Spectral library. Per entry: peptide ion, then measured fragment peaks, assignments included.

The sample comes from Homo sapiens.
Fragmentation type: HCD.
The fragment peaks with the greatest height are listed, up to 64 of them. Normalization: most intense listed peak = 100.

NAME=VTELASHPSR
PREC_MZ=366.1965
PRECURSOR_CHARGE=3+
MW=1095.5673
M/Z | rel_int | Ion
----- | ----- | -----
110.0717 | 33 | Imm-H
128.1070 | 19 | 
129.1024 | 4 | 
140.0703 | 4 | 
141.0652 | 3 | 
141.0892 | 4 | 
144.0296 | 3 | 
157.1326 | 5 | 
166.0604 | 4 | 
168.0668 | 4 | 
173.1284 | 37 | a2
175.1190 | 18 | y1
183.1131 | 8 | b2-H2O
184.0163 | 8 | 
185.0922 | 10 | int PS
197.1282 | 10 | 
201.1232 | 16 | b2
203.1028 | 32 | int TE-CO
203.4711 | 4 | 
203.6190 | 4 | 
213.0876 | 6 | int TE-H2O
215.1392 | 24 | int EL-CO
223.1550 | 19 | 
231.0977 | 43 | int TE
232.0615 | 29 | 
234.1238 | 9 | 
243.1347 | 6 | int EL
251.1503 | 49 | 
292.1502 | 9 | y5++
292.7094 | 5 | 
327.6703 | 29 | y6++
330.0256 | 49 | 
344.1830 | 6 | int TEL
348.0382 | 8 | 
359.2040 | 100 | y3
384.2107 | 27 | y7++
439.7270 | 29 | y8-H2O++
448.7319 | 6 | y8++
492.2602 | 6 | 
496.2639 | 33 | y4
499.2581 | 19 | y9++
563.4141 | 5 | 
583.2944 | 55 | y5
654.3306 | 79 | y6
655.2322 | 5 | 
728.3189 | 5 | 
767.4116 | 39 | y7
END
Assignment confidence: 0.99

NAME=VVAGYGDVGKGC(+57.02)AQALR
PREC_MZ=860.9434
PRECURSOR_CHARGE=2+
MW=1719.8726
M/Z | rel_int | Ion
----- | ----- | -----
120.0804 | 10 | 
129.1021 | 100 | 
130.0861 | 20 | 
136.0758 | 30 | Imm-Y
147.1128 | 33 | 
158.0926 | 13 | y1-NH3
159.0763 | 11 | 
171.1491 | 45 | a2
175.1189 | 85 | y1
199.1440 | 32 | b2
204.1339 | 11 | 
226.1177 | 15 | 
229.1292 | 15 | 
242.1861 | 13 | a3
243.1339 | 27 | 
244.1293 | 11 | 
255.1447 | 14 | 
284.1237 | 9 | 
292.1286 | 10 | int AGY
300.1696 | 9 | 
321.1767 | 15 | 
324.1912 | 20 | 
327.2022 | 11 | b4
333.1754 | 10 | 
359.2382 | 9 | y3
363.2016 | 9 | 
392.1926 | 26 | 
393.1389 | 10 | int GYGD
409.2193 | 46 | 
415.1980 | 28 | 
446.2579 | 11 | 
453.2333 | 55 | 
462.2672 | 10 | 
464.1743 | 10 | 
516.2855 | 11 | 
601.2822 | 66 | 
616.2985 | 17 | 
695.3444 | 10 | 
697.8355 | 13 | y13++
718.3561 | 10 | y6
726.3464 | 15 | y14++
729.3951 | 14 | 
748.3503 | 9 | 
761.8729 | 34 | y15++
775.3878 | 47 | y7
776.3798 | 11 | 
794.4377 | 9 | 
796.4355 | 12 | 
811.4061 | 18 | y16++
811.8973 | 12 | 
833.4570 | 15 | 
843.4120 | 38 | 
844.3932 | 10 | 
903.4781 | 15 | y8
960.4847 | 62 | 
961.5036 | 22 | 
1059.5723 | 27 | y10
1174.5635 | 10 | 
1231.5842 | 45 | 
1272.6239 | 13 | 
1320.5872 | 9 | 
1395.6459 | 10 | 
1451.6595 | 21 | 
1522.6831 | 20 | 
END
Assignment confidence: 0.99

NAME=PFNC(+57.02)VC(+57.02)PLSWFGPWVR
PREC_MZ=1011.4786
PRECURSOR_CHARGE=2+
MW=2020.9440
M/Z | rel_int | Ion
----- | ----- | -----
111.0159 | 2 | 
120.0799 | 10 | Imm-F
129.1011 | 3 | 
132.0759 | 4 | 
133.0419 | 5 | Imm-C(cam)
136.0750 | 3 | 
138.0536 | 2 | 
147.3658 | 2 | 
168.0646 | 3 | 
174.3113 | 2 | 
175.1179 | 18 | y1
204.0857 | 3 | 
217.1326 | 40 | a2
225.1145 | 5 | 
245.1269 | 25 | b2
260.1045 | 3 | int C(+57.02)V
275.0788 | 12 | int NC(+57.02)
283.1377 | 5 | 
325.1794 | 2 | 
331.1758 | 2 | a3
359.1694 | 40 | b3
374.1472 | 6 | int NC(+57.02)V
376.1968 | 9 | 
422.1409 | 3 | 
428.1925 | 18 | 
429.1873 | 3 | 
476.5531 | 2 | 
491.2032 | 12 | a4
519.1990 | 30 | b4
527.2564 | 15 | 
534.1744 | 4 | int NC(+57.02)VC(+57.02)
557.3184 | 14 | y4
573.2426 | 3 | 
590.2741 | 5 | a5
601.2386 | 4 | b5-NH3
614.3391 | 30 | y5
618.2654 | 12 | b5
659.3217 | 3 | 
687.2885 | 3 | 
761.2760 | 4 | b6-NH3
761.4044 | 21 | y6
778.2971 | 6 | b6
789.7840 | 3 | 
947.4857 | 23 | y7
948.4745 | 9 | 
950.4971 | 4 | 
962.9926 | 6 | 
971.9955 | 5 | 
1034.5222 | 25 | y8
1147.5891 | 9 | y9
1244.6526 | 100 | y10
1387.6460 | 4 | y11-NH3
1404.6805 | 92 | y11
1503.7716 | 20 | 
1504.7426 | 10 | 
1663.7705 | 11 | y13
1777.8231 | 5 | y14
1778.7982 | 4 | 
END
Assignment confidence: 0.99